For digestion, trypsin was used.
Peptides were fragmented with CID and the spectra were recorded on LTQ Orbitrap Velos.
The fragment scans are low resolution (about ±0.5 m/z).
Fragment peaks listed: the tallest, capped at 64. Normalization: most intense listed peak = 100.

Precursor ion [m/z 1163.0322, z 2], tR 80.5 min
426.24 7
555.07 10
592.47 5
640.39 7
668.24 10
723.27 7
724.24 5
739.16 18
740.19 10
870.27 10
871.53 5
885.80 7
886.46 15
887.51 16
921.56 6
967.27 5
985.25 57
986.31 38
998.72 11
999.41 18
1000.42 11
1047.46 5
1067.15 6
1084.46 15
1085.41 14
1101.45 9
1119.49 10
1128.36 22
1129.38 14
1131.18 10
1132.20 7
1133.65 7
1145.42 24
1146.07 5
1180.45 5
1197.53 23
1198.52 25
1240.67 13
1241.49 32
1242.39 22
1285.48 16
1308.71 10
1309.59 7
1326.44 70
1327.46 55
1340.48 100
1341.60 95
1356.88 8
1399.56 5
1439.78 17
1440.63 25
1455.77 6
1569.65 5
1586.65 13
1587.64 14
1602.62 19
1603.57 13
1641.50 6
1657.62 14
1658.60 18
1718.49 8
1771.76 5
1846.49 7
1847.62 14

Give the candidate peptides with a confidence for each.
{"[-17.0265]-QGDAAEIAFIELVDFDENM[+15.9949]AK": 0.99}

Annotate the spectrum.
555.07 -> b6+, 668.24 -> b7+, 723.27 -> y6+, 739.16 -> b8+, 740.19 -> b8+ M+1, 870.27 -> y7+, 885.80 -> y15++, 967.27 -> y8-H2O+, 985.25 -> y8+, 986.31 -> y8+ M+1, 999.41 -> b10+, 1000.42 -> b10+ M+1, 1067.15 -> y9-NH3+, 1084.46 -> y9+, 1128.36 -> b11+, 1129.38 -> b11+ M+1, 1180.45 -> y10-NH3+, 1197.53 -> y10+, 1241.49 -> b12+, 1242.39 -> b12+ M+1, 1326.44 -> y11+, 1327.46 -> y11+ M+1, 1340.48 -> b13+, 1341.60 -> b13+ M+1, 1569.65 -> y13-NH3+, 1586.65 -> y13+, 1587.64 -> y13+ M+1, 1602.62 -> b15+, 1603.57 -> b15+ M+1, 1657.62 -> y14+, 1658.60 -> y14+ M+1

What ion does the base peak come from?
It is b13+ at m/z 1340.48: the first 13 residues (QGDAAEIAFIELV), charge 1+.

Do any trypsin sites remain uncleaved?
No, none.